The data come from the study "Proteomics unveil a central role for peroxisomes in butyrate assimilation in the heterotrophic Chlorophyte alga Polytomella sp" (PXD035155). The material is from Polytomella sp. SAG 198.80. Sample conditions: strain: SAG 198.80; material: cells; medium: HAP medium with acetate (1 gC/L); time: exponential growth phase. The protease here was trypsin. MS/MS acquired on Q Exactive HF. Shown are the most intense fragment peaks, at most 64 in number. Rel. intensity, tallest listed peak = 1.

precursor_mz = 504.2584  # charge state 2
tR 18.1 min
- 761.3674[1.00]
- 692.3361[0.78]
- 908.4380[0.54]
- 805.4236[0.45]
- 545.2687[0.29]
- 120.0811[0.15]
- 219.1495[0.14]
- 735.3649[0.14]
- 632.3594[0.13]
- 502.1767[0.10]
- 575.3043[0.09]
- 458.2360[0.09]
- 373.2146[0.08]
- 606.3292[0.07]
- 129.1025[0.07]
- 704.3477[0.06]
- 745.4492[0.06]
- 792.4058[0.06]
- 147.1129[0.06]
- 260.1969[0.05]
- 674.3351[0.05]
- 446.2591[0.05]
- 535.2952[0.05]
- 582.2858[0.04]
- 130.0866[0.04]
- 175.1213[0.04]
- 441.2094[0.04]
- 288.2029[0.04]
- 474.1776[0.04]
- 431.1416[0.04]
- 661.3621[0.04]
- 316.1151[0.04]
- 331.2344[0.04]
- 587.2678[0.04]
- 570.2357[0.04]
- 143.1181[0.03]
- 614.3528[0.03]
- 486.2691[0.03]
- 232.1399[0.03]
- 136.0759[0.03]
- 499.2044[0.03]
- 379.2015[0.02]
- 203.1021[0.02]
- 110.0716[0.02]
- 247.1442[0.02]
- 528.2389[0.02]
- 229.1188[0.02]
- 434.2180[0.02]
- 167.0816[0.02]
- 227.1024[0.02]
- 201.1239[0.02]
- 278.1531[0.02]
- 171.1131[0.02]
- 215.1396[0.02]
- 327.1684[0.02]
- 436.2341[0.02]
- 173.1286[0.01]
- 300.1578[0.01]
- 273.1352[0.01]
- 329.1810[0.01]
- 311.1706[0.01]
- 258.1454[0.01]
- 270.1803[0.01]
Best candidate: VFGEEDALK
Confidence: secure
Modified residues: none; Elemental formula: C45H70N10O16; Error: +5.1 ppm; Backbone bonds with an ion: 8 of 8; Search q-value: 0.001; From protein: Uncharacterized protein (PPAR00522_LOCUS15349, A0A7S0VA47); Residues: 284-292
Fragment ions:
  120.0811 imm F
  129.1025 y1-H2O
  130.0866 y1-NH3
  147.1129 y1
  219.1495 a2
  247.1442 b2
  260.1969 y2
  300.1578 internal DAL
  316.1151 internal GEE
  331.2344 y3
  431.1416 internal GEED
  446.2591 y4
  575.3043 y5
  704.3477 y6
  761.3674 y7
  908.4380 y8
Likely interfering peptide: GLVEAGVTMK/2 at m/z 502.78, with b2 171.1131, b3 270.1803, y2 278.1531, y3 379.2015, y5 535.2952, y6 606.3292